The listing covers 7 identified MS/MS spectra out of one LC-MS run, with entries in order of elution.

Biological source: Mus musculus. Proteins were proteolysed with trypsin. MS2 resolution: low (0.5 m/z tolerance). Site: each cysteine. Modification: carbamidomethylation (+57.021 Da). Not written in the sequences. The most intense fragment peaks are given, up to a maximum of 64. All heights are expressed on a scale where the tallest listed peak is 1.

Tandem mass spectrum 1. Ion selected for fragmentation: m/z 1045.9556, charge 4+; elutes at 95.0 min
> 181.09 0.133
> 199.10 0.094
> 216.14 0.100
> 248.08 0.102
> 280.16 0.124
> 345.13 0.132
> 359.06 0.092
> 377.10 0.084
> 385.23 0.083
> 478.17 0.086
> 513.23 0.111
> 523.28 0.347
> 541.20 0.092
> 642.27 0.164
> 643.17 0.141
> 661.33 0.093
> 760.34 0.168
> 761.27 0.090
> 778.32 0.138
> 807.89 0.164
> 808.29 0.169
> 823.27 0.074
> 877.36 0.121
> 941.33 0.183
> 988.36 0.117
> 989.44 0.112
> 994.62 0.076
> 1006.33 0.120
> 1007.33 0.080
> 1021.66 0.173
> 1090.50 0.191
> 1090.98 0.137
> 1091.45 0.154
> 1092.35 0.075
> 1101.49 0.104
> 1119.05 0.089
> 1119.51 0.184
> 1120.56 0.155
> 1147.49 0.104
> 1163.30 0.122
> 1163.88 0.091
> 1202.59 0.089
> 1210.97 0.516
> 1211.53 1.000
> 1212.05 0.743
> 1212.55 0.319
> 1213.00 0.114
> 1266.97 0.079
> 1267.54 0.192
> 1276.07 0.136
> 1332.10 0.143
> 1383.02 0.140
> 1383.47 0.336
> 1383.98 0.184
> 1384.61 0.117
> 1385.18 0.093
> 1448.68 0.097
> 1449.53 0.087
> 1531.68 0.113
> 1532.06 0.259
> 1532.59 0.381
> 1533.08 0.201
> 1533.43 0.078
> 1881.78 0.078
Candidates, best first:
- CSETGGSVVELPTVSQEPSGPSDSETDCMYGNGKDYRGK	90%
From protein: Plasminogen (Plg, P20918)
Fragment ions: 1210.97 (y(22)++) | 523.28 (y(4)) | 1383.47 (y(25)++) | 1532.06 (y(28)++) | 1090.50 (y(19)++) | 1119.51 (b(11)) | 1021.66 (y(28)+++) | 760.34 (b(8)-H2O) | 807.89 (y(22)+++) | 1120.56 (b(11) 13C) | 778.32 (b(8)) | 877.36 (b(9)) | 1006.33 (b(10)) | 988.36 (b(10)-H2O) | 1101.49 (b(11)-H2O) | 248.08 (b(2)) | 1448.68 (y(12)) | 661.33 (b(7)-H2O) | 359.06 (b(3)-H2O) | 761.27 (b(8)-H2O 13C) | 1119.05 (y(20)++) | 1449.53 (y(12) 13C) | 478.17 (b(4)) | 377.10 (b(3)) | 1007.33 (b(10) 13C) | 994.62 (y(9)) | 823.27 (y(7))

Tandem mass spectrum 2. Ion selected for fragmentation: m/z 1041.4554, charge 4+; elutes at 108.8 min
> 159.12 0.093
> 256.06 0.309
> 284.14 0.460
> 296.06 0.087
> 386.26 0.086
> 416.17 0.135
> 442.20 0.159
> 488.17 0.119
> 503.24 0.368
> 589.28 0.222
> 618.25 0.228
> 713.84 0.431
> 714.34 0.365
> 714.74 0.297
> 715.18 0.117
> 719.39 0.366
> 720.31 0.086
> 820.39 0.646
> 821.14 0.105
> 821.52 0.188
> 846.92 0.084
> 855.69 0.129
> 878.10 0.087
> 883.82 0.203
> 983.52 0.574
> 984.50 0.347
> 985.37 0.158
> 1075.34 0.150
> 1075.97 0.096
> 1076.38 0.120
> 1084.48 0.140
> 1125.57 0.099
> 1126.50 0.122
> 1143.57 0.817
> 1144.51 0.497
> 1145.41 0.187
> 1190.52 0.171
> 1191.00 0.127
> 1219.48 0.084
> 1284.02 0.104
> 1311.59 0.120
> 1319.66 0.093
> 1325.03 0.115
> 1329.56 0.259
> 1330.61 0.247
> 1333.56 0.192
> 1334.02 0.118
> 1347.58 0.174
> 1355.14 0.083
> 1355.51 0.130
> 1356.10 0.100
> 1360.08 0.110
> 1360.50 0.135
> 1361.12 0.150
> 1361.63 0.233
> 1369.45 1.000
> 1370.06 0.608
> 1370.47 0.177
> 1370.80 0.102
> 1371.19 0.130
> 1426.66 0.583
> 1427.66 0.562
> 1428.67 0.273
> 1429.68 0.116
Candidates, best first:
- TPENFPCKNLEENYCRNPDGETAPWCYTTDSQLR	90%
From protein: Plasminogen (Plg, P20918)
Fragment ions: 1369.45 (b(23)++) | 1143.57 (y(9)) | 820.39 (y(7)) | 1426.66 (y(11)) | 983.52 (y(8)) | 1427.66 (y(11) 13C) | 1144.51 (y(9) 13C) | 713.84 (y(11)++) | 503.24 (y(4)) | 719.39 (y(6)) | 984.50 (y(8) 13C) | 1329.56 (y(10)) | 618.25 (y(5)) | 589.28 (b(5)) | 1333.56 (b(22)++) | 442.20 (b(4)) | 416.17 (y(3)) | 1126.50 (y(9)-NH3) | 1311.59 (y(10)-H2O) | 1360.08 (b(23)-H2O++) | 159.12 (W immonium) | 720.31 (y(6) 13C)

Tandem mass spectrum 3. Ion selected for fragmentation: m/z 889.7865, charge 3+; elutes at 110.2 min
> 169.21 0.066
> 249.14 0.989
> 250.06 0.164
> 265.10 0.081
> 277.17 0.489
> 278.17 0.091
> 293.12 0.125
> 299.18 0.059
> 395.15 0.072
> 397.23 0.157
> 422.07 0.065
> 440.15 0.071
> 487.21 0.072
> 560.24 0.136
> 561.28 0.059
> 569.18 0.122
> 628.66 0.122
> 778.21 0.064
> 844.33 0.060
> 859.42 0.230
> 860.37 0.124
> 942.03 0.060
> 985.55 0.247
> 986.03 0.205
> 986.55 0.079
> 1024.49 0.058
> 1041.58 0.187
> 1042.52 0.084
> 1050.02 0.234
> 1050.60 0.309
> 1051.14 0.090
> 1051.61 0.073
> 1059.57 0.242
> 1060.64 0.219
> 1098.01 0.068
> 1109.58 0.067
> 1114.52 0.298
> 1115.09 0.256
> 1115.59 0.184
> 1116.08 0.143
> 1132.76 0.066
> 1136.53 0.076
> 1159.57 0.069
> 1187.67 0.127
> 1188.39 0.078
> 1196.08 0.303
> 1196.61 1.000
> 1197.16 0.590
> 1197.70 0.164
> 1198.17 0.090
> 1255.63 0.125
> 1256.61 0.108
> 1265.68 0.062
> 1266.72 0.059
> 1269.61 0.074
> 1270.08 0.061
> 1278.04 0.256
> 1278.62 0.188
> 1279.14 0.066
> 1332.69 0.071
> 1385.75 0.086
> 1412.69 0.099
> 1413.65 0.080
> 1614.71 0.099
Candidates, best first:
- LYYEESLRPNFPVSIGNKYSYK	99%
Fragment ions: 249.14 (a(2)) | 277.17 (b(2)) | 1196.08 (y(20)++) | 1114.52 (y(19)++) | 1278.04 (y(21)++) | 985.55 (y(17)++) | 1059.57 (y(9)) | 1050.02 (y(18)++) | 859.42 (y(7)) | 397.23 (y(3)) | 560.24 (y(4)) | 293.12 (y(2)-NH3) | 1255.63 (y(11)) | 860.37 (y(7) 13C) | 569.18 (b(4)) | 628.66 (y(11)++ or y(16)+++) | 1256.61 (y(11) 13C) | 1412.69 (b(11)) | 1385.75 (y(12)-NH3) | 1413.65 (b(11) 13C) | 440.15 (b(3)) | 1265.68 (b(10)) | 942.03 (y(16)++) | 1266.72 (b(10) 13C) | 561.28 (y(4) 13C)

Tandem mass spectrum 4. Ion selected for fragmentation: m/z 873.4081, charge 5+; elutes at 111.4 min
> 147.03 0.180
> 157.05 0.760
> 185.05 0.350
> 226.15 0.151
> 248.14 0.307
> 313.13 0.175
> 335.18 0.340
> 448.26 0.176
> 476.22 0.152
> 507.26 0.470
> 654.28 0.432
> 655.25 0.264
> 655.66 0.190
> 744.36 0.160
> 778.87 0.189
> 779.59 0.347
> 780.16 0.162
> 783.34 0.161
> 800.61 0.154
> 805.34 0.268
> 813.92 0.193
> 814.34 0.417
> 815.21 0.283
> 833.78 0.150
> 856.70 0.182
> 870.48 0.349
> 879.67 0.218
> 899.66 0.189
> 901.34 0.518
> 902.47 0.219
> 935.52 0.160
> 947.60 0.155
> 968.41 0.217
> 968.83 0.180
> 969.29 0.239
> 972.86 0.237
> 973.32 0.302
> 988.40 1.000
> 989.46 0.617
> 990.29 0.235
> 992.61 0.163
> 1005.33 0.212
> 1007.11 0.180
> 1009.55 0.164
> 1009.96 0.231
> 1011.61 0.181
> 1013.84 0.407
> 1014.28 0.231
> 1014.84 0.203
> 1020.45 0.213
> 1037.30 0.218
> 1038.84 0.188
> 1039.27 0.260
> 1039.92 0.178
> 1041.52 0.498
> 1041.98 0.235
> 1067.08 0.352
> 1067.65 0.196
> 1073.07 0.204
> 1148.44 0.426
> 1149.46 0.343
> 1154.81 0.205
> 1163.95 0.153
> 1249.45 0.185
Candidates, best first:
- SPQYSQVIHRLPMPYLKDELHHSGWNTCSSCFGDSTK	90%
Fragment ions: 988.40 (y(9)) | 157.05 (a(2)) | 989.46 (y(9) 13C) | 901.34 (y(8)) | 507.26 (y(5)) | 654.28 (y(6)) | 1148.44 (y(10)) | 814.34 (y(7)) | 185.05 (b(2)) | 1149.46 (y(10) 13C) | 335.18 (y(3)) | 248.14 (y(2)) | 815.21 (y(7) 13C) | 902.47 (y(8) 13C) | 899.66 (b(15)++) | 1249.45 (y(11)) | 147.03 (y(1)) | 313.13 (b(3)) | 476.22 (b(4))

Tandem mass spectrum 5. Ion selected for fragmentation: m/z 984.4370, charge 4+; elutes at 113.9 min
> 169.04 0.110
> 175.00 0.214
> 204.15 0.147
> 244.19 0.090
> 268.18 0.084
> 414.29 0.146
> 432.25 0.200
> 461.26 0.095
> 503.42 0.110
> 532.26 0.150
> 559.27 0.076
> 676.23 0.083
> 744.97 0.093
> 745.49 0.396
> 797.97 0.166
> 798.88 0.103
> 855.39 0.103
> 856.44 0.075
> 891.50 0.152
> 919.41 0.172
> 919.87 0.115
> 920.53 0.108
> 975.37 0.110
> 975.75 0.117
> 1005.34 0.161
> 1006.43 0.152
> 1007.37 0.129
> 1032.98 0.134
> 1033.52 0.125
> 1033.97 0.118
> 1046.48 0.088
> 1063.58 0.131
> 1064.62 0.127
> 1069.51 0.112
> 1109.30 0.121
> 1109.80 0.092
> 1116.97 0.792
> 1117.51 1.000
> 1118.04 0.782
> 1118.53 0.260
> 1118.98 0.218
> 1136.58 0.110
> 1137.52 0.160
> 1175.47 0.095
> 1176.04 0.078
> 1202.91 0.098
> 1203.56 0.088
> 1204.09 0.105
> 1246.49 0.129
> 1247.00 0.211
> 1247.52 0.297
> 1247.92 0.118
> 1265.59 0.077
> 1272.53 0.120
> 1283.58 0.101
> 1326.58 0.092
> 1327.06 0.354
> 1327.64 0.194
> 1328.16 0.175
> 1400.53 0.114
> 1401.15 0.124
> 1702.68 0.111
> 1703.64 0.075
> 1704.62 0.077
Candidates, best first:
- KDTSPFSQNMFCSGDPAVQQDACQGDSGGVFAVRDR	90%
Fragment ions: 1117.51 (y(21)++) | 1327.06 (y(25)++) | 175.00 (y(1)) | 1247.00 (y(24)++) | 432.25 (b(4)) | 919.41 (y(8)) | 797.97 (y(15)++) | 1005.34 (b(9)) | 891.50 (b(8)) | 532.26 (y(10)++) | 414.29 (b(4)-H2O) | 1032.98 (y(19)++) | 1063.58 (y(10)) | 1400.53 (y(26)++) | 1702.68 (b(15)) | 1136.58 (b(10)) | 503.42 (b(9)++) | 855.39 (y(16)++) | 1283.58 (b(11)) | 1202.91 (y(23)++) | 244.19 (b(2)) | 1046.48 (y(10)-NH3) | 676.23 (b(6)) | 1265.59 (b(11)-H2O)

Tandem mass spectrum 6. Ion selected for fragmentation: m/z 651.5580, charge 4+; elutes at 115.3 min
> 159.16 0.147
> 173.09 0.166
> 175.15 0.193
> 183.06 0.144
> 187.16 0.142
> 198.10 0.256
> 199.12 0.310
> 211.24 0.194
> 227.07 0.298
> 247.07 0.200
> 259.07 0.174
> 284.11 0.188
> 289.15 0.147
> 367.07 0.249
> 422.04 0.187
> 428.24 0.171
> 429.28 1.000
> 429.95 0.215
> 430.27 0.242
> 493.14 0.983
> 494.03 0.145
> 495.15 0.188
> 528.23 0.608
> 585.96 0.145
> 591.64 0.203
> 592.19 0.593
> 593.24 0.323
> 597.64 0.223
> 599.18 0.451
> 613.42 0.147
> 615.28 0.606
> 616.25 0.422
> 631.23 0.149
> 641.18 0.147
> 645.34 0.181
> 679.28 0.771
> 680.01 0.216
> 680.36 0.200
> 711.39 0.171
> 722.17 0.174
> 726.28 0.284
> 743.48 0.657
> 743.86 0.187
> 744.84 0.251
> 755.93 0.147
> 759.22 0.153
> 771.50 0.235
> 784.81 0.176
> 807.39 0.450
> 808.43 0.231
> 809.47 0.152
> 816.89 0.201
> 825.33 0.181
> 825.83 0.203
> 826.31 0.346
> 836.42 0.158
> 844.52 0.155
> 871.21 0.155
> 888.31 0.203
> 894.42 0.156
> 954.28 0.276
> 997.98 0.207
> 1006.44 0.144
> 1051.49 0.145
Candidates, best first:
- LPEGTTPEKYLGAEYM[+15.9949]QSVGNM[+15.9949]R	99%
From protein: Serotransferrin (Tf, Q921I1)
Fragment ions: 493.14 (y(4)) | 679.28 (y(6)) | 615.28 (b(11)++) | 592.19 (y(5)) | 599.18 (b(6)) | 807.39 (y(7)) | 826.31 (y(14)++) | 199.12 (b(4)++) | 954.28 (y(8) or y(16)++) | 808.43 (y(7) 13C) | 247.07 (y(4)++) | 175.15 (y(1)) | 743.86 (b(14)++) | 825.33 (b(8) or b(15)++) | 494.03 (y(4) 13C) | 1006.44 (b(18)++) | 183.06 (a(2))

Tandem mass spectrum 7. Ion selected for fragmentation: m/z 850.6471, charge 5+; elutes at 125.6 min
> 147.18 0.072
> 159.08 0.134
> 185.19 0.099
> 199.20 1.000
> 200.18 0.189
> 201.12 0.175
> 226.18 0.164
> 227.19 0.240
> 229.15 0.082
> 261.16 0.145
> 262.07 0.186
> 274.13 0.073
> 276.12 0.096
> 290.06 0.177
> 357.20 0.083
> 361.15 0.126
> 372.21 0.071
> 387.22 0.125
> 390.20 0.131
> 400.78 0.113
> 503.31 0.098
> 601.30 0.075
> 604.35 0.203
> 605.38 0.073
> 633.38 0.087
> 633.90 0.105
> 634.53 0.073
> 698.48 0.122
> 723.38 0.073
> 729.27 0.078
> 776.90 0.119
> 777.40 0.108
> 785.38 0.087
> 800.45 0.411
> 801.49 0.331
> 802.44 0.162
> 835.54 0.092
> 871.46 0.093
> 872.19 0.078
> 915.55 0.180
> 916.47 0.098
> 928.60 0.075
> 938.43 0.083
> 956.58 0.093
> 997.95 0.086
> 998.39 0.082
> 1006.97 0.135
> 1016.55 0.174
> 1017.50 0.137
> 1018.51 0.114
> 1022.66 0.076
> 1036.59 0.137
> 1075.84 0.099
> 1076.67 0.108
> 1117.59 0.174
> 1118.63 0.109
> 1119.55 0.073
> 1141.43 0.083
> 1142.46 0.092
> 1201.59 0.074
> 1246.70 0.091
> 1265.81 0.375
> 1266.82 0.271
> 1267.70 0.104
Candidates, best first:
- LICEATNFTPKPITVSWLKDGKLVESGFTTDPVTIENK	90%
From protein: Immunoglobulin heavy constant mu (Ighm, P01872)
Fragment ions: 199.20 (a(2)) | 800.45 (y(7)) | 227.19 (b(2)) | 604.35 (y(5)) | 915.55 (y(8)) | 1117.59 (y(10)) | 1016.55 (y(9)) | 261.16 (y(2)) | 1017.50 (y(9) 13C) | 1036.59 (b(18)++) | 159.08 (W immonium) | 390.20 (y(3)) | 387.22 (b(3)) | 400.78 (y(7)++) | 1118.63 (y(10) 13C) | 916.47 (y(8) 13C) | 503.31 (y(4)) | 1246.70 (y(11)-H2O) | 785.38 (b(7)-NH3) | 605.38 (y(5) 13C) | 147.18 (y(1)) | 372.21 (y(3)-H2O)